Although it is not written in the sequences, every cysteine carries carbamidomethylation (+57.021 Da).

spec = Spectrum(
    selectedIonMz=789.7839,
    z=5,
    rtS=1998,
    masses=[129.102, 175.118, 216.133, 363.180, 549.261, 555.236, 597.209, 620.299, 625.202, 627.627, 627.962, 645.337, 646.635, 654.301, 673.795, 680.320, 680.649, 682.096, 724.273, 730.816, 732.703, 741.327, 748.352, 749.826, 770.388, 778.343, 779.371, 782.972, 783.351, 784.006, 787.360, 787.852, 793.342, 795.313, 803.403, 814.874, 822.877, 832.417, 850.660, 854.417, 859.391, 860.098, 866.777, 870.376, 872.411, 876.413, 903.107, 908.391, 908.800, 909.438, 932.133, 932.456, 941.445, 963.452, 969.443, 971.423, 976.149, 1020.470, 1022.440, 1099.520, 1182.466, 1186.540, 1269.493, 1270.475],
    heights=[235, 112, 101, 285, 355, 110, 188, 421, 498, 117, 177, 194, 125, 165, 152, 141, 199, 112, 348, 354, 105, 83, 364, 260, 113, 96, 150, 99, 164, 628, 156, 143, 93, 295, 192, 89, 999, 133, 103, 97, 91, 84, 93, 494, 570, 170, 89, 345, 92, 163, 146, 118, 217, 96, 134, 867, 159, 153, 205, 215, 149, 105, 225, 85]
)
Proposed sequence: RTLQMKACATKPEELSVHNNVSTQSNGSQQAWGMR
Posterior probability: 0.90
Elemental formula: C162H266N54O55S3 | Error: -0.2 ppm | Matched intensity: 20% | Protein: Band 4.1-like protein 5 (EPB41L5, Q9HCM4) | Residues: 378-412 | Taxon: Homo sapiens
Peak labels:
m/z 175.118: y(1)
m/z 363.180: y(3)
m/z 549.261: y(4)
m/z 620.299: y(5)
m/z 748.352: y(6)
m/z 876.413: y(7)
m/z 963.452: y(8)
m/z 1020.470: y(9)
m/z 645.337: b(11)++
m/z 770.388: b(20)+++
m/z 803.403: b(21)+++
m/z 832.417: b(22)+++
m/z 908.800: b(24)+++
m/z 859.391: y(7)-NH3

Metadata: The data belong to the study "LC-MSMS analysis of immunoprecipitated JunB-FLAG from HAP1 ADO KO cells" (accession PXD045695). The sample originates from Homo sapiens. Flag-Trap immunoprecipitation of JUNB-FLAG, on-bead reduction (DTT), alkylation (chloroacetamide), overnight Arg-C digestion, C18 desalting; nanoLC (Ultimate 3000, EASY-spray) coupled to Orbitrap Eclipse, label-free DDA. The sample: strain: HAP1; material: cells; genotype: ADO knockout, transfected with JUNB-FLAG plasmid; health: chronic myelogenous leukemia derived cell line; treatment: non-targeting control siRNA; dose: 25 nM siRNA; medium: IMDM; extract: JUNB-FLAG immunoprecipitation (Flag-Trap), Arg-C digest. Peptides were fragmented with HCD and the spectra were recorded on Orbitrap Eclipse.